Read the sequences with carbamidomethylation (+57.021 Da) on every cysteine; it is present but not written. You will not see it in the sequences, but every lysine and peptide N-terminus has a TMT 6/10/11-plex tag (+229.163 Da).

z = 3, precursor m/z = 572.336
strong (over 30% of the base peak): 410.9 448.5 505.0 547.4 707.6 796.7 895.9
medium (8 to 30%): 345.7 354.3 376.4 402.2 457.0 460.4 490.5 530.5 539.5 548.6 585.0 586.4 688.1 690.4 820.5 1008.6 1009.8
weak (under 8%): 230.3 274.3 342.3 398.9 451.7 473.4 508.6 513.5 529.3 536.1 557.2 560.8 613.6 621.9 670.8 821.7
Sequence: ENIPIVLCGNK 99%
Mods: only the fixed ones
Calculated mass: 1713.9853 Da
Intensity explained: 86%
From protein: GTP-binding nuclear protein Ran (RAN, P62826)
Position in protein: 113-123
Taxon: Homo sapiens
Residues the ladder does not order: E1-N2, P4-I5
Labelled peaks: {"376.4": "y1", "490.5": "y2", "547.4": "y3", "274.3": "y3(2+)", "707.6": "y4", "354.3": "y4(2+)", "820.5": "y5", "410.9": "y5(2+)", "460.4": "y6(2+)", "473.4": "b2", "586.4": "b3", "796.7": "b5", "398.9": "b5(2+)", "895.9": "b6", "448.5": "b6(2+)", "1008.6": "b7", "505.0": "b7(2+)", "585.0": "b8(2+)", "530.5": "y3-NH3", "690.4": "y4-NH3", "548.6": "y3 isotope", "1009.8": "b7 isotope"}

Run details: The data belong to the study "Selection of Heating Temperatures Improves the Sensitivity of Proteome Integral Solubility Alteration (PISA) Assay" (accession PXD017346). The specimen is from Homo sapiens. Recorded for this sample: material: cell line lysate. The proteins had been digested by trypsin. MS2 spectra: CID, acquired on Orbitrap Fusion. Fragment masses are of low resolution, good to about 0.5 m/z.